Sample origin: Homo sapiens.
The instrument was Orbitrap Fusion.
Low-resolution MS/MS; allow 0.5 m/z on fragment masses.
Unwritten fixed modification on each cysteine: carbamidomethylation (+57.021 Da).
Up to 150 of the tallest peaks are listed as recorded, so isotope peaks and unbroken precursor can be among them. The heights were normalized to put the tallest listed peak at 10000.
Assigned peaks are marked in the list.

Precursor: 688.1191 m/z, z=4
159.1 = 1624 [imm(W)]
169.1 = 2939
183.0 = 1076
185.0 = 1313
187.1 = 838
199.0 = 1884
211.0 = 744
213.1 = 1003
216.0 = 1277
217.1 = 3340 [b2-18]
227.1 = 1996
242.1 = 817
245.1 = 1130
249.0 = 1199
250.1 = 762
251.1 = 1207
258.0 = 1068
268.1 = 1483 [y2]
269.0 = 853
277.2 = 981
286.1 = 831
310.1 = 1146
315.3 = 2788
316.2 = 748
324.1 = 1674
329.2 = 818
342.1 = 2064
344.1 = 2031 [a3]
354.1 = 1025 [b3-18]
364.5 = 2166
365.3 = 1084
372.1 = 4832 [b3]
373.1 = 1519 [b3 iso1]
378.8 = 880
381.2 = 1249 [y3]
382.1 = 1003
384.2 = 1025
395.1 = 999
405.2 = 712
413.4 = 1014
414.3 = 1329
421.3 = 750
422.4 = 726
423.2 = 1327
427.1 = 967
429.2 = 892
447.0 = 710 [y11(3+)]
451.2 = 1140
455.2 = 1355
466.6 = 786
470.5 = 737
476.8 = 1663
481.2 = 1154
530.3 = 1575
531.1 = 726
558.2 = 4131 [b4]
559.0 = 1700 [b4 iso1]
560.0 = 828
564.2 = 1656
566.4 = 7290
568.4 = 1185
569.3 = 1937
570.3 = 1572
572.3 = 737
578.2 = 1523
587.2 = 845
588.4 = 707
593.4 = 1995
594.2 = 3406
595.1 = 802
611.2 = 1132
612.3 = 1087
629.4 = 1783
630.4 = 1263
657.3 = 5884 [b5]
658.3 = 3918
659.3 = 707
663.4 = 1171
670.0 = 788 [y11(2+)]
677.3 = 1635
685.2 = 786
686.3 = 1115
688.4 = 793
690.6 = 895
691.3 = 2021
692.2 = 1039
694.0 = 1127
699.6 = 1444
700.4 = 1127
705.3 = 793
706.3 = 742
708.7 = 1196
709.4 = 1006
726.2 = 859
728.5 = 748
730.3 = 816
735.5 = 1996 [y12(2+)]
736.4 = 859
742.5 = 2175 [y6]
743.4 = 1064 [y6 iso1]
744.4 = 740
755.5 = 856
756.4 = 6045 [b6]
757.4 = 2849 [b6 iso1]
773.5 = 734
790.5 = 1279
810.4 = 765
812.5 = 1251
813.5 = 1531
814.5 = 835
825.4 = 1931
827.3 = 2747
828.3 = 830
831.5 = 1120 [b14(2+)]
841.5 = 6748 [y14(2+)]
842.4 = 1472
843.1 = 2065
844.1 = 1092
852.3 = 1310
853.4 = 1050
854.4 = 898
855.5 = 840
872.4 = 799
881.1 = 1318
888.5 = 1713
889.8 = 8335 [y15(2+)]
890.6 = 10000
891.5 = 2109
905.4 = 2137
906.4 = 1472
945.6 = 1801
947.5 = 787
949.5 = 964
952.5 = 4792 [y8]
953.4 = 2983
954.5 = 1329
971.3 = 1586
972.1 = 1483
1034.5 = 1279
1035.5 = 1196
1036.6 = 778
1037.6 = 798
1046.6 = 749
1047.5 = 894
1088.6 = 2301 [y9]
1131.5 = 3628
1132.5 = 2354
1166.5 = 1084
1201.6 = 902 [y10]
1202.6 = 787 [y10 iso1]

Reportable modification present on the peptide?
Yes. Present: a heavy SILAC label on K15 and a heavy SILAC label on K23.

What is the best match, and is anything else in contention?
- YAHWVVSQPPDMHLK(+8)PLMTELLK(+8), 99%

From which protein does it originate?
Transportin-2 (TNPO2, O14787), residues 462 to 484.

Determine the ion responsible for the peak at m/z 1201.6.
m/z 1201.6 is y10: the last 10 residues (LKPLMTELLK), charge 1+.